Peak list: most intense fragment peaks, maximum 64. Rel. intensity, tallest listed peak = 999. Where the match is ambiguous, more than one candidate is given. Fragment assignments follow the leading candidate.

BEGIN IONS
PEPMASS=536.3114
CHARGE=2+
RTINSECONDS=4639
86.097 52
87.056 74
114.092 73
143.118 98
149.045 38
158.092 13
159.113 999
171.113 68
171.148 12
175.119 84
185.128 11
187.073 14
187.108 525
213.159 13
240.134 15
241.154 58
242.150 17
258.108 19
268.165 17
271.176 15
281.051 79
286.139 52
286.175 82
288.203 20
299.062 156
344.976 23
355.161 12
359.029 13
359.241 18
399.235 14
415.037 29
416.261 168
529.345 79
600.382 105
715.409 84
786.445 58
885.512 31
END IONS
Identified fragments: [(175.119, "y1+ +R"), (288.203, "y2+ +L"), (359.241, "y3+ +A"), (416.261, "y4+ +G"), (529.345, "y5+ +L"), (600.382, "y6+ +A"), (715.409, "y7+ +D"), (786.445, "y8+ +A"), (885.512, "y9+ +V"), (187.108, "b2+ +SV"), (286.175, "b3+ +V"), (158.092, "y1-NH3+"), (271.176, "y2-NH3+"), (399.235, "y4-NH3+"), (268.165, "b3-H2O+"), (159.113, "a2+"), (143.118, "VA-CO internal"), (171.113, "VA internal"), (185.128, "AL internal"), (187.073, "AD internal"), (242.150, "ALG internal"), (258.108, "ADA internal"), (286.139, "VAD internal"), (86.097, "immonium L/I")]
Likeliest peptide: SVVADALGALR (confidence 0.99)
Mods: none | Formula: C46H82N14O15 | Calculated mass: 1070.6084 Da | Precursor mass error: -0.2 ppm | Share of listed intensity explained: 82% | Backbone bonds with an ion: 9 of 10 | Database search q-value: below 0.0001 | Protein: Aspartate--tRNA(Asp/Asn) ligase (aspS, A0A0B6A969) | Position in protein: 401-411 | Taxon: Priestia megaterium | Neutral mass: 1070.608 Da | Order taken from the database: S1-V2

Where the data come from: Taxonomy: Priestia megaterium NBRC 15308 = ATCC 14581. Experimental condition: strain: NBRC 15308 (ATCC 14581). Cleavage enzyme: trypsin. MS/MS acquired on Q Exactive.